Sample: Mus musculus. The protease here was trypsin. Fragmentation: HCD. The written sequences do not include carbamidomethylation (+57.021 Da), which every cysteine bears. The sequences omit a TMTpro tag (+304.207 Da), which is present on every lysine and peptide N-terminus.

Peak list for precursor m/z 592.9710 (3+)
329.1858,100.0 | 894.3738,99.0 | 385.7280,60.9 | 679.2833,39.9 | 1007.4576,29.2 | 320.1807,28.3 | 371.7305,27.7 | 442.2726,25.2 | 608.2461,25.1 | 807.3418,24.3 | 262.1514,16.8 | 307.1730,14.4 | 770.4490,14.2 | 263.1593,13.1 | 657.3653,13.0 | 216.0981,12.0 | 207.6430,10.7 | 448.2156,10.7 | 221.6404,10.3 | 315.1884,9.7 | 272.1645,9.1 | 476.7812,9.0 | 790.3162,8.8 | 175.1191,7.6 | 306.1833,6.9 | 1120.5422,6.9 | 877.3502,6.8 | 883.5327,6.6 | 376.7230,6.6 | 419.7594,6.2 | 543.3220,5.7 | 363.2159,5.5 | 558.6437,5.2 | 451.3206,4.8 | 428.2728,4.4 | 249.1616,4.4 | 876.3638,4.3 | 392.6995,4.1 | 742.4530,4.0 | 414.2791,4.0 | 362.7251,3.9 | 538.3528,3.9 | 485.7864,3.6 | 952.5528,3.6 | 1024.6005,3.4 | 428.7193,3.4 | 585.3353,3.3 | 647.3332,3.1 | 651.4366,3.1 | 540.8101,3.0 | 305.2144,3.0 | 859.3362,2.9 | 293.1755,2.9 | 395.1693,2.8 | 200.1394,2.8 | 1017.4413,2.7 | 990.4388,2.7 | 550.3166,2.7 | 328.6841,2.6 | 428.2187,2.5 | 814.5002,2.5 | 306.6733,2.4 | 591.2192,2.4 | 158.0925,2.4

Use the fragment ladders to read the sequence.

For precursor m/z 592.9710 and charge 3+: neutral mass 1775.891 Da.

The y ions, taken from the C-terminus, build up from water plus a proton (19.018):
y1 175.1191: +156.1013 = R
y2 262.1514: +87.0323 = S
y? 448.2156: +186.0642 = a gap, perhaps W, or A + D, or E + G
y? 608.2461: +160.0305 = C(+57.02)
y? 679.2833: +71.0372 = A
y? 807.3418: +128.0585 = Q
y? 894.3738: +87.0320 = S
y? 1007.4576: +113.0838 = L/I
y? 1120.5422: +113.0846 = L/I
Step from the last y ion to MH+: 656.36 = a gap, left open

b-ion series, N-terminus onward, starting at 1.007 (a proton):
b1 442.2726: +441.2653 = H with the terminal +304.21
b2 543.3220: +101.0494 = T
b3 657.3653: +114.0433 = N
b4 770.4490: +113.0837 = L/I
b5 883.5327: +113.0837 = L/I

Reading, N- to C-terminus: HTNLLSQAC<gap 186.0642>SR (unresolved stretches are given as masses). I and L are not distinguished.

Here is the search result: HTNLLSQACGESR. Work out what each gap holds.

186.0642 Da is GE, whose residues add up to 186.064.
Total: 1775.891 Da calculated, 1775.891 Da from the precursor.

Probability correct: 99%
Interpreted peaks: 329.19 b3(2+), 894.37 y8, 385.73 b4(2+), 679.28 y6, 1007.46 y9, 320.18 b3-18(2+), 442.27 b1, 608.25 y5, 807.34 y7, 262.15 y2, 770.45 b4, 263.16 b2-18(2+), 657.37 b3, 216.10 y4-17(2+), 448.22 y4, 221.64 b1(2+), 272.16 b2(2+), 476.78 b6-18(2+), 790.32 y7-17, 175.12 y1, 1120.54 y10, 877.35 y8-17, 883.53 b5, 376.72 b4-18(2+), 543.32 b2, 876.36 y8-18, 742.45 a4, 414.28 a1, 485.79 b6(2+), 952.55 b6-18, 585.34 b8(2+), 540.81 b7-18(2+), 305.21 whole tag, 395.17 y7-18(2+), 990.44 y9-17, 591.22 y5-17, 158.09 y1-17